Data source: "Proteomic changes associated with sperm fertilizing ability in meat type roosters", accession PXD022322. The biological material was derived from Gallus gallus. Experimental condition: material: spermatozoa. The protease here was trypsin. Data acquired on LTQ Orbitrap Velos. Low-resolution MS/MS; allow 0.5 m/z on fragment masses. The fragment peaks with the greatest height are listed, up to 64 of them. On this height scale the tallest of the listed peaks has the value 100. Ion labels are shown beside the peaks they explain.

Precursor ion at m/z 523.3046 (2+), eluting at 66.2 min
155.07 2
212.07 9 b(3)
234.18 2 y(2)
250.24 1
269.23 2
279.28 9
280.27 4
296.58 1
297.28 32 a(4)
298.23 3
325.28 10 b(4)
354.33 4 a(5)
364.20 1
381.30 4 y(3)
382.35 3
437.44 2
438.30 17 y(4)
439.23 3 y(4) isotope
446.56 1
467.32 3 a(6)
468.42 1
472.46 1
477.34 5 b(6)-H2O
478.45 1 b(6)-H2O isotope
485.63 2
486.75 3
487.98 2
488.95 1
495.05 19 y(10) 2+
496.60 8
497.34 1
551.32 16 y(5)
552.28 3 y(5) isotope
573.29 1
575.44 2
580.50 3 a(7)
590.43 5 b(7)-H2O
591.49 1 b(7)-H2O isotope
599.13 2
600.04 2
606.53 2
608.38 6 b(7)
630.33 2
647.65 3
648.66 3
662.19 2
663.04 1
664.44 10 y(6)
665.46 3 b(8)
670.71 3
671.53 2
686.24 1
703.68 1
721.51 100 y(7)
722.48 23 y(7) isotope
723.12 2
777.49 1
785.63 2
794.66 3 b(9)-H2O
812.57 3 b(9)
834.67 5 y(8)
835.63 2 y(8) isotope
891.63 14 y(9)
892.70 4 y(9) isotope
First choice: GPGIGLLGFSK
Chance of being right: 99%
Also possible: -
Elemental formula: C49H80N12O13 | Mass error: -2.0 ppm | Matched intensity: 79% | Cleavages seen: 9 of 10 | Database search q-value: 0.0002 | From protein: Acyl-coenzyme A thioesterase 1 (LOC428872, A0A8V0ZG55) | Order not fixed by the main ion series: S10-K11